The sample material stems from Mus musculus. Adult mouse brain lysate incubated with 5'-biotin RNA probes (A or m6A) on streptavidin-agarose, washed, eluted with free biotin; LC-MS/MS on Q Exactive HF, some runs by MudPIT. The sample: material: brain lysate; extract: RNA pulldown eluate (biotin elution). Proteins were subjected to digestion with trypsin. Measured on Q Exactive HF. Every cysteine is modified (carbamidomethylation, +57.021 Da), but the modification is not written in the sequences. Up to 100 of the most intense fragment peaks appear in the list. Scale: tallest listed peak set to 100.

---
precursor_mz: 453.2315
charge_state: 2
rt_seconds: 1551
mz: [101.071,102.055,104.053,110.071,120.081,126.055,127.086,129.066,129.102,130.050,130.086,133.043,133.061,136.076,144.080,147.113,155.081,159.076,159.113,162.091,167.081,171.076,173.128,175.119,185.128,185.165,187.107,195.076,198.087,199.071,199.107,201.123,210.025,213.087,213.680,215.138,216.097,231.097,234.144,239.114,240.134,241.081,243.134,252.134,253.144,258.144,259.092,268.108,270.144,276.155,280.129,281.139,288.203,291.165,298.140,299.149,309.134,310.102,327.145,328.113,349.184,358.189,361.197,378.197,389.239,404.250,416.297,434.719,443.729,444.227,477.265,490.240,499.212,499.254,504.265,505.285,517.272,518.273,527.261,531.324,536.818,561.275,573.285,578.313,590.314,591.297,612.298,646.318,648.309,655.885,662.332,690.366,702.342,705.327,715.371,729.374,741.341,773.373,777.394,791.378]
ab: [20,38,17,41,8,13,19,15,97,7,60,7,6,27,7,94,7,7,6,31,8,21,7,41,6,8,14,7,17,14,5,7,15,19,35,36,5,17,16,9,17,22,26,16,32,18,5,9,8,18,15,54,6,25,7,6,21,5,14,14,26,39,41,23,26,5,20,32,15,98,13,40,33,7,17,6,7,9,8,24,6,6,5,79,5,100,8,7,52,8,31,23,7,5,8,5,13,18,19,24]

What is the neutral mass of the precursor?
Applying (m/z − 1.00728) × 2 yields 904.448 Da.

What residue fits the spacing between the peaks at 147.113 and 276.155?
Observed 129.042, residue mass 129.043, matched to glutamate (E).

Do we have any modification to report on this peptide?
Yes, it bears deamidation on N5.

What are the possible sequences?
QSVSN[+0.9840]LEK, 99%

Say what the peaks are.
m/z 101.07: a1
m/z 102.06: imm. E
m/z 129.10: y1-18
m/z 130.09: y1-17
m/z 147.11: y1
m/z 198.09: b2-18
m/z 199.07: b2-17
m/z 216.10: b2
m/z 258.14: y2-18
m/z 276.16: y2
m/z 298.14: b3-17
m/z 389.24: y3
m/z 444.23: p-18^2
m/z 499.21: b5-18
m/z 504.27: y4
m/z 573.29: y5-18
m/z 591.30: y5
m/z 612.30: b6-18
m/z 690.37: y6
m/z 741.34: b7-18
m/z 777.39: y7

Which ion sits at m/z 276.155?
m/z 276.155 corresponds to y2, i.e. the last 2 residues (EK), charge 1+.

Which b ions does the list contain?
b2.

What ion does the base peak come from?
At m/z 591.297 the ion is y5, which denotes the last 5 residues (SNLEK), charge 1+.